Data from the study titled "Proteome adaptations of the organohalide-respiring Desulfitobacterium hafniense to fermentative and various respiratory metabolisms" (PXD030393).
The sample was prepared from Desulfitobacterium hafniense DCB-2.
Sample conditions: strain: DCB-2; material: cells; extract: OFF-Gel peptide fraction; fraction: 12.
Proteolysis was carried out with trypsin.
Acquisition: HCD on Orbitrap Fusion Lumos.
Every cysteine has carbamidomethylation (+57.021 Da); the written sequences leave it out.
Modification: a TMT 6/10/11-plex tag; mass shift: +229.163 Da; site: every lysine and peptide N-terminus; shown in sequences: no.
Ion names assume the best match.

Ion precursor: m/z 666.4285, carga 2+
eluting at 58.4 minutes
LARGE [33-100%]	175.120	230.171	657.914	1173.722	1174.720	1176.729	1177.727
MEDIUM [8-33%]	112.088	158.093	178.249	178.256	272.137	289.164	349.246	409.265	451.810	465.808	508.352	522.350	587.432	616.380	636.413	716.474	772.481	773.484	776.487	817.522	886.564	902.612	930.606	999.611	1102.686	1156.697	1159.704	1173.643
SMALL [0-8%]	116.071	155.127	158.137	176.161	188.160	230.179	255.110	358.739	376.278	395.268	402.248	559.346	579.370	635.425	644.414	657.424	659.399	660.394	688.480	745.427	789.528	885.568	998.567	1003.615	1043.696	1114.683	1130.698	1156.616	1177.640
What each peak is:
y1 +R	175.120
y2 +N	289.164
y3 +I	402.248
y5 +TI	616.380
y6 +E	745.427
b1 +K	587.432
b2 +E	716.474
b3 +T	817.522
b4 +I	930.606
b4 2+	465.808
b5 +I	1043.696
b5 2+	522.350
b6 2+ +N	579.370
y1-NH3	158.093
y2-NH3	272.137
a2	688.480
a3	789.528
a4	902.612
prec-H2O 2+	657.424
prec-NH3 2+	657.914
immonium R-NH3	112.088
tag ion	230.171
Peptide call: KETIINR
Probability: 99%
Mods: only the fixed ones; Explained intensity: 35%; Backbone bonds with an ion: 6 of 6; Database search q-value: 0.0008; Taxon: Desulfitobacterium hafniense; Observed mass: 1330.842 Da; Residues the ladder does not order: none